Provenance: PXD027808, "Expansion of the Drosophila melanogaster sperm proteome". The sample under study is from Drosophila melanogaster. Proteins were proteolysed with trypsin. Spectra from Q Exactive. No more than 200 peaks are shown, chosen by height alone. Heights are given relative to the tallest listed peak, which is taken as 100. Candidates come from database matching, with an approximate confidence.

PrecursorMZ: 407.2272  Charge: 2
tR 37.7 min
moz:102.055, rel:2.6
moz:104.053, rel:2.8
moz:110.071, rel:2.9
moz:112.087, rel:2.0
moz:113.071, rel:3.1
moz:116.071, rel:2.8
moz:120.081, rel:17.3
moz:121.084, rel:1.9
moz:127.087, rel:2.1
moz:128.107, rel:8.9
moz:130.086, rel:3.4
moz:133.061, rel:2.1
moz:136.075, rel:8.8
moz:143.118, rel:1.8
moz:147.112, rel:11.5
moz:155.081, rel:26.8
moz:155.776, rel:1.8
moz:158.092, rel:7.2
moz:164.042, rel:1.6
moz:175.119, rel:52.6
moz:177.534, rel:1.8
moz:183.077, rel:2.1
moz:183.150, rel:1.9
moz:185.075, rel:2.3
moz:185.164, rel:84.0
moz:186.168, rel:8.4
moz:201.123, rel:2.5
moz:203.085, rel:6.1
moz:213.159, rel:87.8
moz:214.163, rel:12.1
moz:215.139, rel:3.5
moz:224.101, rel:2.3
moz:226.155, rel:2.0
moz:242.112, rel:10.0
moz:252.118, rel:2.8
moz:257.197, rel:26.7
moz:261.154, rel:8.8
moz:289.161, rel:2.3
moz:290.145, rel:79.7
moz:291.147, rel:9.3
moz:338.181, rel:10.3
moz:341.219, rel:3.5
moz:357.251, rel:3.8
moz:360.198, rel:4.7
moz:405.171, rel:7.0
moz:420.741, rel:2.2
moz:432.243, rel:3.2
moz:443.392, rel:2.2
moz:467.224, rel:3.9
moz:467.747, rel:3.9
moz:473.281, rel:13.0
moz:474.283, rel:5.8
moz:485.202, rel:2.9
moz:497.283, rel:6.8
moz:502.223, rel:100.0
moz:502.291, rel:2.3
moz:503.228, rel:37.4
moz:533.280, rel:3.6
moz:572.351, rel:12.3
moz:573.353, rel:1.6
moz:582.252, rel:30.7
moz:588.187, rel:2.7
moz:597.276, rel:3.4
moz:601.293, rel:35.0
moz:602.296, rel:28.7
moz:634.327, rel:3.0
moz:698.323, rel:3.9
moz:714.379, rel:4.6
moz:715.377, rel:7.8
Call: VLVPDDR, almost certain, 99%
Error: +0.8 ppm
Ion assignments: 112.09 is immonium R-17; 158.09 is y_1-17; 175.12 is y_1; 185.16 is a_2; 186.17 is a_2 isotope; 213.16 is b_2; 214.16 is b_2 isotope; 290.15 is y_2; 291.15 is y_2 isotope; 405.17 is y_3; 485.20 is y_4-17; 502.22 is y_4; 503.23 is y_4 isotope; 601.29 is y_5; 714.38 is y_6